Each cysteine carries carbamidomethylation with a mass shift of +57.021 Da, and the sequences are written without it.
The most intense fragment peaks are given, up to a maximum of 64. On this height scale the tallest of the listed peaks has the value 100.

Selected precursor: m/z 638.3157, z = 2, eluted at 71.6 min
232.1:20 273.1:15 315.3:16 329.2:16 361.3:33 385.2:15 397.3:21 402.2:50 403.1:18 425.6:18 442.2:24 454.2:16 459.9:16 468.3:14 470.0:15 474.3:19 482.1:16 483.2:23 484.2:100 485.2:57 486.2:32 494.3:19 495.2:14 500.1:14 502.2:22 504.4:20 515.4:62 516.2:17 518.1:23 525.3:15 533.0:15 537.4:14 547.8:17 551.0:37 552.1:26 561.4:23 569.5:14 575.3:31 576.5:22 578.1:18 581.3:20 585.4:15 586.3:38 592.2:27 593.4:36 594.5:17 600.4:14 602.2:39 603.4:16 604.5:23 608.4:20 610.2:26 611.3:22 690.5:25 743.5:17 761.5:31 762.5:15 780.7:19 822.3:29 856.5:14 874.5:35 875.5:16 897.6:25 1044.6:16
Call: [Formyl]-EMILADTLEGR
Conf.: probable
Next best: none
Modifications: formylation on the N-terminus | Elemental formula: C53H90N14O20S | Share of listed intensity explained: 32% | Protein: pyruvate, phosphate dikinase (TCDM_00696, V5BBD4)
Peak labels: y2 232.1, y3 361.3, b3 402.2, b3 M+1 403.1, y4 474.3, y9++ 494.3, b4 515.4, b4 M+1 516.2, y5 575.3, b5 586.3, y6 690.5, y7 761.5, y7 M+1 762.5, y8-H2O 856.5, y8 874.5, y8 M+1 875.5, b8-H2O 897.6, b9 1044.6

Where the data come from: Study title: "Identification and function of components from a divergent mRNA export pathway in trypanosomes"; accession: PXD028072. Species of origin: Trypanosoma cruzi Dm28c. Conditions of this sample: strain: Dm28c; treatment: pull-down bait TceIF4AIII. The enzyme used for digestion was trypsin. The instrument in this experiment was LTQ Orbitrap XL ETD. Low-resolution MS/MS; allow 0.5 m/z on fragment masses.